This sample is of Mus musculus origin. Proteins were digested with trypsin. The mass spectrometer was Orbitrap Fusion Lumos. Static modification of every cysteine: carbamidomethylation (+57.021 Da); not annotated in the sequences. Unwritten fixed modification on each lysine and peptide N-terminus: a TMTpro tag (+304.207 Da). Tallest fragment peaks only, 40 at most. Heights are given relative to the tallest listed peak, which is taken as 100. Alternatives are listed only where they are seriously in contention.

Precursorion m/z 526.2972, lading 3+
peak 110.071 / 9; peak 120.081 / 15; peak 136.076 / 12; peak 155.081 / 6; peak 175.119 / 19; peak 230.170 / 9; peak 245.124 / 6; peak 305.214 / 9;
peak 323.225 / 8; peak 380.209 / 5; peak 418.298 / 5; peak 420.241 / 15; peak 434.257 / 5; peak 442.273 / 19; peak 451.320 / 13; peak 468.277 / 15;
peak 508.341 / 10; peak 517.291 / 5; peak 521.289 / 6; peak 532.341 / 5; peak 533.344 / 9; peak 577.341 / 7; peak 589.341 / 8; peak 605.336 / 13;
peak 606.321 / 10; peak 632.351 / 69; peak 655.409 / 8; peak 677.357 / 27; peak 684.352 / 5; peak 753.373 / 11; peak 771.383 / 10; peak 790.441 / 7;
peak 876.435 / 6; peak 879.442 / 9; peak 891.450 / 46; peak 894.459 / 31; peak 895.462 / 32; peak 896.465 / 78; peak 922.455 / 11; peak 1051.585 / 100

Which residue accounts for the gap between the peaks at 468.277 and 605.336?
The two peaks differ by 137.059; this matches histidine (H), residue mass 137.059.

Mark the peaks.
b1 (468.277); immonium F (120.081); y1 (451.320); b2 (605.336); immonium Y (136.076); y2 (508.341); immonium H (110.071); tag ion (305.214); y3 (655.409); a2 (577.341); b4++ (380.209)

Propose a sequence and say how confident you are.
YHPGYFGK
How sure: 0.99

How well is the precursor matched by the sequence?
The calculated m/z equals 526.2971; accordingly, the error equals +0.2 ppm.